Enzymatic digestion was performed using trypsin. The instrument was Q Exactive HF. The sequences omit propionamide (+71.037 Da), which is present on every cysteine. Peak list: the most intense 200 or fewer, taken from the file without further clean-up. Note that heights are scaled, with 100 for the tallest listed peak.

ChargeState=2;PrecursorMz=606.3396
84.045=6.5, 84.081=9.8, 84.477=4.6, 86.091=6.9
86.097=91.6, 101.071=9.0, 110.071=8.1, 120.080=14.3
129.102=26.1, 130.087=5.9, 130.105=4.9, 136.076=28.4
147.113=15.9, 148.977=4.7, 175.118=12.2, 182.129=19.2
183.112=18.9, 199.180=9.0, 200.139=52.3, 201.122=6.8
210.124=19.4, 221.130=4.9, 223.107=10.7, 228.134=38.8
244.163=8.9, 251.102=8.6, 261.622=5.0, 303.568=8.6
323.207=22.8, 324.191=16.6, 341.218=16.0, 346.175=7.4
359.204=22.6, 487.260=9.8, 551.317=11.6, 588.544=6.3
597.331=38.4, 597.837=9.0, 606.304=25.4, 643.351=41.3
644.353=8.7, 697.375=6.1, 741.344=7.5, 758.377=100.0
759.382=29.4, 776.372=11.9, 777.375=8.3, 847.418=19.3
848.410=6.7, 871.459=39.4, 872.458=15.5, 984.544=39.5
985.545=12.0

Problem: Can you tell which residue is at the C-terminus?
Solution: Arginine (R).

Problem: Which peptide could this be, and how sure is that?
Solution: QVLLN[Deamidated]GVQPSR - almost certain

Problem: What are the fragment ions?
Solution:
ion	m/z
Q-NH3 immonium	84.045
L/I immonium	86.097
a1	101.071
y1	175.118
a2	200.139
b2-H2O	210.124
b2	228.134
b3-H2O	323.207
b3-NH3	324.191
b3	341.218
y3	359.204
y4	487.260
b5-H2O	551.317
p-H2O++	597.331
p-H2O++ isotope	597.837
y6	643.351
y6 isotope	644.353
y7-NH3	741.344
y7	758.377
y7 isotope	759.382
y8	871.459
y8 isotope	872.458
y9	984.544
y9 isotope	985.545

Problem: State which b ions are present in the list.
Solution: b2 and b3.

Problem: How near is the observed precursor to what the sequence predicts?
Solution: That is an error of -1.9 ppm, since the calculated m/z is 606.3408.

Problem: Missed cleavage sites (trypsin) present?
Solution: No site was missed.